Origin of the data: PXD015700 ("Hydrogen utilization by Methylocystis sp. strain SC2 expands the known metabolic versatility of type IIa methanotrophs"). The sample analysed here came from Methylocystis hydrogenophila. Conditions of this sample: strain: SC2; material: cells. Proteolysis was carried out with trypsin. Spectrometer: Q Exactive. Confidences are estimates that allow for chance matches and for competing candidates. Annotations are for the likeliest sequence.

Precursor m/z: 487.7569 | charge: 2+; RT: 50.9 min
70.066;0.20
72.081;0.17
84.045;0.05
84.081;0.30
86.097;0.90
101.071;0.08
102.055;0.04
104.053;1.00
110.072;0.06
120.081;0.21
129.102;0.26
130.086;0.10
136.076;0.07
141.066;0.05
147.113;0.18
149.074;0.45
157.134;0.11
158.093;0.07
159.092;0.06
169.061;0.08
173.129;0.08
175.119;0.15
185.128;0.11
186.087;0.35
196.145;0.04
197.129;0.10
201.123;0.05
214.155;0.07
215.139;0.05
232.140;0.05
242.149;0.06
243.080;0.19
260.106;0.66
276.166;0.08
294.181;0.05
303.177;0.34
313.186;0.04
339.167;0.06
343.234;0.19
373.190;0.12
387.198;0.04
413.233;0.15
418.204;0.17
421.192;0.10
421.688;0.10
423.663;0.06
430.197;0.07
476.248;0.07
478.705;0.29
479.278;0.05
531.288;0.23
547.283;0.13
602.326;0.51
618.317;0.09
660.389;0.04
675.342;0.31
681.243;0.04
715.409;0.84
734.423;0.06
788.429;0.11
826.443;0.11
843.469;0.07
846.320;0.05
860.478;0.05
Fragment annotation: y1 at 175.119, y2 at 232.140, y3 at 303.177, y4 at 418.204, y5 at 531.288, y6 at 602.326, y7 at 715.409, y8 at 843.469, b2 at 260.106, b3 at 373.190, y1-NH3 at 158.093, y8-NH3 at 826.443, y8-H2O^2 at 413.233, b2-NH3 at 243.080, int. LA-CO at 157.134, int. LA at 185.128, int. QL-CO at 214.155, int. QL at 242.149, int. QLA at 313.186, imm(Q-NH3) at 84.045, imm(L/I) at 86.097, imm(Q) at 101.071, imm(M) at 104.053
First choice: MQLALDAGR (0.99)
Modified residues: none | Chemical formula: C40H71N13O13S | Calculated monoisotopic mass: 973.5015 Da | Precursor error: -2.3 ppm | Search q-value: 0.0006 | Measured neutral mass: 973.499 Da